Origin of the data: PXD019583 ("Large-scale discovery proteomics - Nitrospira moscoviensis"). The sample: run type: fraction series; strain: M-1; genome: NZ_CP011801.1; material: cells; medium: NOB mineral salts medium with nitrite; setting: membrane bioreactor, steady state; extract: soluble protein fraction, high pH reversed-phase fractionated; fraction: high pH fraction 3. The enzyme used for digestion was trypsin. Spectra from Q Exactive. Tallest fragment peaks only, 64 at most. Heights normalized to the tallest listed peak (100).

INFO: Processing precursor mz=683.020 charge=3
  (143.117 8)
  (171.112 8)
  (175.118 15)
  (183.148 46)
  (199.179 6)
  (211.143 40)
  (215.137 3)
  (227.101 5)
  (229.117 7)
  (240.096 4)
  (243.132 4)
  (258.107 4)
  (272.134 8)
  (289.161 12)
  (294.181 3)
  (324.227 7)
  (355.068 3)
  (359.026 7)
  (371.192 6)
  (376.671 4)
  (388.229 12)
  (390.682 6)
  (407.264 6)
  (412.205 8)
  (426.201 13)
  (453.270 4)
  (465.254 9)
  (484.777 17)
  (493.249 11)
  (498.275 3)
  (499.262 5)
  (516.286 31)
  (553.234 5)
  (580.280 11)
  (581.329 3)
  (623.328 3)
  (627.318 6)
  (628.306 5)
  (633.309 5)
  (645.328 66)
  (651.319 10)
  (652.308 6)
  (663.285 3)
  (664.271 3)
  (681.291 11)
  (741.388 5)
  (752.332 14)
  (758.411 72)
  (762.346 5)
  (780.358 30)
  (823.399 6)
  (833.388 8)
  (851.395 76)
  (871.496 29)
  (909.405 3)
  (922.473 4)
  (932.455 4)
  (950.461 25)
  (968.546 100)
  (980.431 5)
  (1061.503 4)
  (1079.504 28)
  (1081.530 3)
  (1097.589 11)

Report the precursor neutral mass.
2046.038 Da, obtained as 3 × (m/z − 1.00728).

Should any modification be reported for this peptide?
No.

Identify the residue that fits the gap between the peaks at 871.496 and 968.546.
Peak-to-peak difference 97.050; matches proline (P), residue mass 97.053.

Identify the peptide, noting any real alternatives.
{"VAQGHSAEAVEPLIEQVNR": 0.99}

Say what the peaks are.
| m/z | ion |
|---|---|
| 143.12 | a2 |
| 171.11 | b2 |
| 175.12 | y1 |
| 183.15 | PL-CO internal |
| 211.14 | PL internal |
| 215.14 | IE-CO internal |
| 227.10 | EP internal |
| 229.12 | VE internal |
| 240.10 | EQ-H2O internal |
| 243.13 | IE internal |
| 258.11 | EQ internal |
| 272.13 | y2-NH3 |
| 289.16 | y2 |
| 324.23 | PLI internal |
| 371.19 | y6-NH3++ |
| 388.23 | y3 |
| 390.68 | b8++ |
| 426.20 | b9++ |
| 453.27 | EPLI internal |
| 465.25 | a5 |
| 484.78 | y8++ |
| 493.25 | b5 |
| 498.28 | y4-H2O |
| 499.26 | y4-NH3 |
| 516.29 | y4 |
| 580.28 | b6 |
| 581.33 | PLIEQ internal |
| 627.32 | y5-H2O |
| 628.31 | y5-NH3 |
| 633.31 | b7-H2O |
| 645.33 | y5 |
| 651.32 | b7 |
| 741.39 | y6-NH3 |
| 758.41 | y6 |
| 762.35 | b8-H2O |
| 780.36 | b8 |
| 823.40 | a9 |
| 833.39 | b9-H2O |
| 851.40 | b9 |
| 871.50 | y7 |
| 922.47 | a10 |
| 932.46 | b10-H2O |
| 950.46 | b10 |
| 968.55 | y8 |
| 1061.50 | b11-H2O |
| 1079.50 | b11 |
| 1097.59 | y9 |

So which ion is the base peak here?
The signal at m/z 968.546 corresponds to y8, namely the last 8 residues (PLIEQVNR), charge 1+.